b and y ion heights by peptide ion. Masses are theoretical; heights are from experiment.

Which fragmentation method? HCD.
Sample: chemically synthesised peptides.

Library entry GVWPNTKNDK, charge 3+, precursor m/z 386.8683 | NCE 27
- 147.1128,14 (y1)
- 157.0972,26 (b2)
- 252.6425,1 (y4^2)
- 262.1397,7 (y2)
- 303.1663,1 (y5^2)
- 343.1765,1 (b3)
- 360.1878,6 (y6^2)
- 376.1827,10 (y3)
- 408.7141,100 (y7^2)
- 501.7538,44 (y8^2)
- 504.2776,5 (y4)
- 605.3253,12 (y5)
- 719.3682,21 (y6)
- 816.4210,33 (y7)

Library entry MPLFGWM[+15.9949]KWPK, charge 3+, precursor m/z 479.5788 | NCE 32
- 147.1128,24 (y1)
- 229.1005,4 (b2)
- 244.1656,100 (y2)
- 342.1846,11 (b3)
- 430.2449,29 (y3)
- 446.2309,5 (y6^2)
- 474.7416,24 (y7^2)
- 546.2745,1 (b5)
- 548.2759,87 (y8^2)
- 558.3398,15 (y4)
- 604.8179,48 (y9^2)
- 653.3443,85 (y10^2)
- 705.3752,12 (y5)
- 732.3538,2 (b6)
- 891.4545,7 (y6)
- 948.4760,29 (y7)
- 1095.5444,32 (y8)
- 1208.6285,5 (y9)

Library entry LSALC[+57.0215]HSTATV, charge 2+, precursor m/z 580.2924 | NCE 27
- 110.0706,2 (immonium H)
- 118.0863,26 (y1)
- 201.1234,50 (b2)
- 219.1339,100 (y2)
- 272.1605,19 (b3)
- 290.1711,7 (y3)
- 385.1867,2 (b7^2)
- 385.2445,4 (b4)
- 435.7105,8 (b8^2)
- 444.7158,2 (y8^2)
- 471.2291,30 (b9^2)
- 478.2508,2 (y5)
- 480.2344,6 (y9^2)
- 521.7529,34 (b10^2)
- 523.7504,3 (y10^2)
- 545.2752,1 (b5)
- 615.3097,12 (y6)
- 682.3341,10 (b6)
- 769.3661,11 (b7)
- 775.3403,27 (y7)
- 870.4138,28 (b8)
- 888.4244,25 (y8)
- 941.4509,93 (b9)
- 959.4615,51 (y9)
- 1042.4987,24 (b10)
- 1046.4935,47 (y10)